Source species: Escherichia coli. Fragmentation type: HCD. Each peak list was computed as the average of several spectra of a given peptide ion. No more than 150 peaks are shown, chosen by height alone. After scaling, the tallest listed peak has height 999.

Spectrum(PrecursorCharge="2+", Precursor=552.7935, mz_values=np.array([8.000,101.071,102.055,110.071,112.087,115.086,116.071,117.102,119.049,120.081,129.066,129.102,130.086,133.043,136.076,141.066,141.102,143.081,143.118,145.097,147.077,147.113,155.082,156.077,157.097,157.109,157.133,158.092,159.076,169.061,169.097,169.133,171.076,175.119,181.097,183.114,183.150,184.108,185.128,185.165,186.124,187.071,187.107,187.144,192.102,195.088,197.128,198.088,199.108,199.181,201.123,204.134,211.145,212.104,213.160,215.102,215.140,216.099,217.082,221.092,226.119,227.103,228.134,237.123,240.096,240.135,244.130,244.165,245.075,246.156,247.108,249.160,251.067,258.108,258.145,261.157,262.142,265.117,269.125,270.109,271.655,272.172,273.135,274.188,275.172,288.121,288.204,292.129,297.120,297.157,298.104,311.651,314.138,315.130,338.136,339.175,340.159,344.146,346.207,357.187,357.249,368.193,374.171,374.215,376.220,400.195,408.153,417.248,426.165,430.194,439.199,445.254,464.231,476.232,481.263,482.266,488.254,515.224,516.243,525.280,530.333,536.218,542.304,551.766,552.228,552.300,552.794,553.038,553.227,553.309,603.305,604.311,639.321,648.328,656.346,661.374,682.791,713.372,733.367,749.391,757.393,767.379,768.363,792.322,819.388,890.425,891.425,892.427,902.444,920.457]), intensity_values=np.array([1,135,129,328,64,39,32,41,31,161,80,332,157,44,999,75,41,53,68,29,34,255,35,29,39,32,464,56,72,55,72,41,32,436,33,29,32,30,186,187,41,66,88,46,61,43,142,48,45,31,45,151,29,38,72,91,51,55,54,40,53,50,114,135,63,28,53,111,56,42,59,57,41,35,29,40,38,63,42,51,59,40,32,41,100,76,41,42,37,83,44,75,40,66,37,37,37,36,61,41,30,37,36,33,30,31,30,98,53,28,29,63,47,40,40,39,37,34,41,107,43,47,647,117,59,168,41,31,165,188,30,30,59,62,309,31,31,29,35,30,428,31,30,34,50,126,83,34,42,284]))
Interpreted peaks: [(175.12, "y1 +R"), (246.16, "y2 +A"), (374.22, "y3 +Q"), (445.25, "y4 +A"), (542.30, "y5 +P"), (271.66, "y5²⁺"), (656.35, "y6 +N"), (757.39, "y7 +T"), (920.46, "y8 +Y"), (185.13, "b2 +AL"), (157.11, "y1-H2O"), (158.09, "y1-NH3"), (357.19, "y3-NH3"), (525.28, "y5-NH3"), (639.32, "y6-NH3"), (902.44, "y8-H2O"), (157.13, "a2"), (552.79, "precursor²⁺"), (141.10, "int. PA-CO"), (169.10, "int. PA"), (184.11, "int. NP-CO"), (198.09, "int. TN-H2O"), (212.10, "int. NP"), (216.10, "int. TN"), (237.12, "int. YT-CO"), (247.11, "int. YT-H2O"), (265.12, "int. YT"), (297.16, "int. PAQ"), (368.19, "int. PAQA"), (101.07, "Imm-Q"), (112.09, "Imm-R-NH3"), (136.08, "Imm-Y")]
Best candidate: ALYTNPAQAR (very strong)
PTMs: none; Calculated mass: 1103.5724 Da; Backbone bonds with an ion: 8 of 9; Source protein: D-tagatose-1,6-bisphosphate aldolase subunit GatY (gatY, P0C8J6); Protein positions: 152-161; Order taken from the database: A1-L2